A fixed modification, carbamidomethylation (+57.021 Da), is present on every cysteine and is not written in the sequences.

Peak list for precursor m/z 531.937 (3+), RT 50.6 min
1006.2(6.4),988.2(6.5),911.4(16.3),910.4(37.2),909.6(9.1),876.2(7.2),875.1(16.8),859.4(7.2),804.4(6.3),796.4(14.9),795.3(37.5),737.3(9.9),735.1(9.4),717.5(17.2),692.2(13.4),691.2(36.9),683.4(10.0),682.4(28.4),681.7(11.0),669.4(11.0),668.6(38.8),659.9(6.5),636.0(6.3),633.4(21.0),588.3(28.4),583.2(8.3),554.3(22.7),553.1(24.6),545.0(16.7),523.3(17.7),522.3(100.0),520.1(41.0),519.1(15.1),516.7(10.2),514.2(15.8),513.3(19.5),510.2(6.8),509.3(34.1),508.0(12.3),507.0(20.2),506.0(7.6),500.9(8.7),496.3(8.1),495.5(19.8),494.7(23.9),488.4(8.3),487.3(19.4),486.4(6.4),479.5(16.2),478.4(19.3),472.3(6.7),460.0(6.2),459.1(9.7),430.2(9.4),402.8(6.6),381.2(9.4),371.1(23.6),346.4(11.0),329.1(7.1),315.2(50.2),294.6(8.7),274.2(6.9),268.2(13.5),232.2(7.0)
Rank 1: CPACFVGTITGDK[+6.0201]R[+6.0201], 99%
Share of listed intensity explained: 24%
Backbone bonds with an ion: 9 of 13
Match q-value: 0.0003
From protein: Phosphoribosylformylglycinamidine synthase (Pfas, Q5SUR0)
Position in protein: 584-597
Organism: Mus musculus
Measured neutral mass: 1592.789 Da
Residues whose order the peaks leave open: C4-F5, G7-I9, K13-R14
Annotated peaks: 315.2 = y2, 487.3 = y4, 588.3 = y5, 859.4 = y8, 633.4 = y11^2, 668.6 = y12^2, 717.5 = y13^2, 329.1 = b3, 636.0 = b5, 735.1 = b6, 583.2 = b11^2, 659.9 = y12-18^2, 494.7 = b9-18^2, 430.2 = y3 or y8^2, 488.4 = y4 13C

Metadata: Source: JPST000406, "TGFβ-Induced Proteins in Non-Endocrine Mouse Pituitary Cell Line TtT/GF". Material from Mus musculus was analysed. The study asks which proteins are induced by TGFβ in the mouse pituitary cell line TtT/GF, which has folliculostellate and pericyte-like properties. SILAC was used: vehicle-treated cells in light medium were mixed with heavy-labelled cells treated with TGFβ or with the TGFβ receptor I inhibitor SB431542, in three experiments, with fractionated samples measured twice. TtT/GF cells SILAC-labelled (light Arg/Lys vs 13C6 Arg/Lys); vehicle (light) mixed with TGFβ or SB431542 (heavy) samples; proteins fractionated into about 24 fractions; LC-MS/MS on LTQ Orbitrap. Sample conditions: strain: TtT/GF; material: cultured cells; silac mix: vehicle (light) and SB431542 TGFβ receptor I inhibitor (heavy); fraction: fraction 20. Proteolysis was carried out with trypsin. Source instrument: LTQ Orbitrap. The fragment scans are low resolution (about ±0.5 m/z).